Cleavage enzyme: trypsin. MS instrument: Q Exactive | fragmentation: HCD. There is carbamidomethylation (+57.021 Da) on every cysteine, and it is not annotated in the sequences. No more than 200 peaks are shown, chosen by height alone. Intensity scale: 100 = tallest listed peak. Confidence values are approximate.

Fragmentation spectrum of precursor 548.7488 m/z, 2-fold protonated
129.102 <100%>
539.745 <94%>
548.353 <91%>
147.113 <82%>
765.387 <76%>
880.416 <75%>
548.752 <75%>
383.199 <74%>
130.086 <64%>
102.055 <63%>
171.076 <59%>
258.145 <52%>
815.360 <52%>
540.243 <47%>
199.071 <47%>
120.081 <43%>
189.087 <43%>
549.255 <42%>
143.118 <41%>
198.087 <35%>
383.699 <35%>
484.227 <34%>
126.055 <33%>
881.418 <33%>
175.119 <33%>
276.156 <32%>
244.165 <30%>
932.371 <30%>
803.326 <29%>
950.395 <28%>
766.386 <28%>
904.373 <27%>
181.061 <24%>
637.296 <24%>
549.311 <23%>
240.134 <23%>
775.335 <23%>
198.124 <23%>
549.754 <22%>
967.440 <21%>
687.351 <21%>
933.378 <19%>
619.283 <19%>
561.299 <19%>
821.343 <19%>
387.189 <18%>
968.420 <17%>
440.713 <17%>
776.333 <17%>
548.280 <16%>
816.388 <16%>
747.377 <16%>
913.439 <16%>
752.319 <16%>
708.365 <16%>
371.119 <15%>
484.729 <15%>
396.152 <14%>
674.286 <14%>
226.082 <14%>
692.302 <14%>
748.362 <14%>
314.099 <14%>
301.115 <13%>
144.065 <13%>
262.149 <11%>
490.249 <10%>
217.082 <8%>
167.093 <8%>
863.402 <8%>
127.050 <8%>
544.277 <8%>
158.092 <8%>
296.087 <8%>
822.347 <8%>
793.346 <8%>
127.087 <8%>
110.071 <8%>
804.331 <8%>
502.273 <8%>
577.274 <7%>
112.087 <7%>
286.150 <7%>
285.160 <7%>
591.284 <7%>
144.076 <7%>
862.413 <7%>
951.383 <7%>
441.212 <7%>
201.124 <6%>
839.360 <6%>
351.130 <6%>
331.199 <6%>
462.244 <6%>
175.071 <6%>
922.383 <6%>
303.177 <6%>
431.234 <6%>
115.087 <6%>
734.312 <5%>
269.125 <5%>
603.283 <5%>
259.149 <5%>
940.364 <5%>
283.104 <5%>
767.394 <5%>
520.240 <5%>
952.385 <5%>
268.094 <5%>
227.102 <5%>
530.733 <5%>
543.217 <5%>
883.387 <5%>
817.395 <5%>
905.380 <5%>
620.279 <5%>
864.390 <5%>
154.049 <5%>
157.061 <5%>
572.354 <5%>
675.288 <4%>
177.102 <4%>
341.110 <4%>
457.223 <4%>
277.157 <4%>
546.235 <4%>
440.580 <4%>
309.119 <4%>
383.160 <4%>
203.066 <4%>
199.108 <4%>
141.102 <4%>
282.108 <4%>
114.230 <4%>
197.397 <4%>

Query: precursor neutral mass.
The neutral mass is 1095.483 Da, from (m/z − 1.00728) × 2.

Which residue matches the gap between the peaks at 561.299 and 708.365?
gap=147.066; residue=phenylalanine (F); residue mass=147.068

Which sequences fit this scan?
ESDGFREEK (99%)

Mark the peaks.
a1 (102.055) | imm. R-NH3 (112.087) | imm. F (120.081) | y1-H2O (129.102) | y1-NH3 (130.086) | y1 (147.113) | int(SD-CO) (175.071) | a2 (189.087) | b2-H2O (199.071) | int(SD) (203.066) | b2 (217.082) | y2-H2O (258.145) | y2-H2O M+1 (259.149) | y2 (276.156) | y2 M+1 (277.157) | int(RE) (286.150) | b3-H2O (314.099) | b4-H2O (371.119) | y6++ (383.199) | y6++ M+1 (383.699) | y3-H2O (387.189) | y7++ (440.713) | y7++ M+1 (441.212) | y8++ (484.227) | y8++ M+1 (484.729) | precursor-H2O++ (539.745) | precursor-H2O++ M+1 (540.243) | y4-NH3 (544.277) | precursor++ (548.752) | precursor++ M+1 (549.255) | precursor++ M+2 (549.754) | y4 (561.299) | b6-H2O (674.286) | b6-H2O M+1 (675.288) | b6 (692.302) | y5 (708.365) | y6-H2O (747.377) | y6-NH3 (748.362) | y6 (765.387) | y6 M+1 (766.386) | y6 M+2 (767.394) | a7 (793.346) | b7-H2O (803.326) | b7-H2O M+1 (804.331) | b7 (821.343) | b7 M+1 (822.347) | y7-H2O (862.413) | y7-NH3 (863.402) | y7 (880.416) | y7 M+1 (881.418) | b8-H2O (932.371) | b8-H2O M+1 (933.378) | b8 (950.395) | y8 (967.440)